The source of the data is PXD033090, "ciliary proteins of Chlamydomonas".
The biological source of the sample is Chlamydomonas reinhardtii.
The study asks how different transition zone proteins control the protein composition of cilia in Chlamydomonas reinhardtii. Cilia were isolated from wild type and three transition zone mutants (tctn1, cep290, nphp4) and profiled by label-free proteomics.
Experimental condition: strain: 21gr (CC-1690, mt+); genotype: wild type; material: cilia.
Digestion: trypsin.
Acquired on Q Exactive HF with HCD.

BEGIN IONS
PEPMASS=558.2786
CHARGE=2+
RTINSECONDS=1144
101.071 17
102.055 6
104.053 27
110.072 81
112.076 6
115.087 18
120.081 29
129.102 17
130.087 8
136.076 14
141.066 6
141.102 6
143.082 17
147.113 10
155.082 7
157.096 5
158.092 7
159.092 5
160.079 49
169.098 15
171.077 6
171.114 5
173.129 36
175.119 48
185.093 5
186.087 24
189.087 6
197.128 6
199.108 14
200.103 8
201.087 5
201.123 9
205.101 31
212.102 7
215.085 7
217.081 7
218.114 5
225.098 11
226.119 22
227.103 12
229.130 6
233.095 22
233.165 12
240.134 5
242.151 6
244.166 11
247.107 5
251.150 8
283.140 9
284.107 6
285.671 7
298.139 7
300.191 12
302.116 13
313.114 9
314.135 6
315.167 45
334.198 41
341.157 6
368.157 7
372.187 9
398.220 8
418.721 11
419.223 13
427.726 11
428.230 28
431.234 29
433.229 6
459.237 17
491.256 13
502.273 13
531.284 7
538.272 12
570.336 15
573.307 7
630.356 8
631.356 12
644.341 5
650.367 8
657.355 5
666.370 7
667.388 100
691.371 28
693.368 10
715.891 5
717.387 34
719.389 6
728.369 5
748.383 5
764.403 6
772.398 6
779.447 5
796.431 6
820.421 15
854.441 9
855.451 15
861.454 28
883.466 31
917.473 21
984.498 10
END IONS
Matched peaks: 175.119: y1 | 570.336: y5 | 285.671: y5^2 | 667.388: y6 | 334.198: y6^2 | 796.431: y7 | 883.466: y8 | 233.095: b2 | 158.092: y1-17 | 650.367: y6-17 | 433.229: y8-18^2 | 215.085: b2-18 | 302.116: b3-18 | 205.101: a2 | 283.140: internal PQG | 314.135: internal SEP | 101.071: imm(Q) | 102.055: imm(E) | 104.053: imm(M)
Call: MTSEPPQGLR (very high)
Modifications: none
Formula: C46H78N14O16S
Calculated monoisotopic mass: 1114.5441 Da
Intensity explained: 28%
Backbone bonds with an ion: 5 of 9
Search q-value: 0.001
Protein: AAA+ ATPase domain-containing protein (CHLRE_02g107350v5, A0A2K3E2Q0)
Protein's organism: Chlamydomonas reinhardtii
Precursor neutral mass: 1114.543 Da
Order taken from the database: M1-T2, P6-L9